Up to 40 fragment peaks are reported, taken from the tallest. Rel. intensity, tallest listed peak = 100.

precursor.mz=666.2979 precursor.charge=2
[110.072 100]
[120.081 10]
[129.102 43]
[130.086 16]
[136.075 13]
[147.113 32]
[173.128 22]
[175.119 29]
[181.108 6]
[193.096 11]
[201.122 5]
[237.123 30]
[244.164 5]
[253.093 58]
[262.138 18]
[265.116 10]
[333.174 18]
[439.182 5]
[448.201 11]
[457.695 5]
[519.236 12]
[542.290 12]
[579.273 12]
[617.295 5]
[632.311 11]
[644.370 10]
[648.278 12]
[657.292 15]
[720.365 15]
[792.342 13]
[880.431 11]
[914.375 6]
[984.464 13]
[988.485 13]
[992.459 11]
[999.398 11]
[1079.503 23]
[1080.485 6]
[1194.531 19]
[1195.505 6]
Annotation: imm H (110.072) | b2 (253.093) | y1-H2O (129.102) | y1 (147.113) | y10 (1079.503) | int. TV-CO (173.128) | y11 (1194.531) | y3 (333.174) | y2 (262.138) | y1-NH3 (130.086) | precursor-H2O^2+ (657.292) | y7 (792.342) | y5 (519.236) | y4 (448.201) | y6 (632.311) | y9 (992.459) | b9 (999.398) | int. TV (201.122)
First choice: HDSTVC(+57.02)LADADK
Confidence: 99%
Modifications: carbamidomethylation on C6; Chemical formula: C53H86N16O22S; Protein: Actin-related protein 2/3 complex subunit 1B (ARPC1B, O15143); Location: 222-233; Protein's organism: Homo sapiens; Measured neutral mass: 1330.581 Da; Residues whose order the peaks leave open: T4-V5

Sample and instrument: The sample under study is from Homo sapiens. Fragmentation = HCD.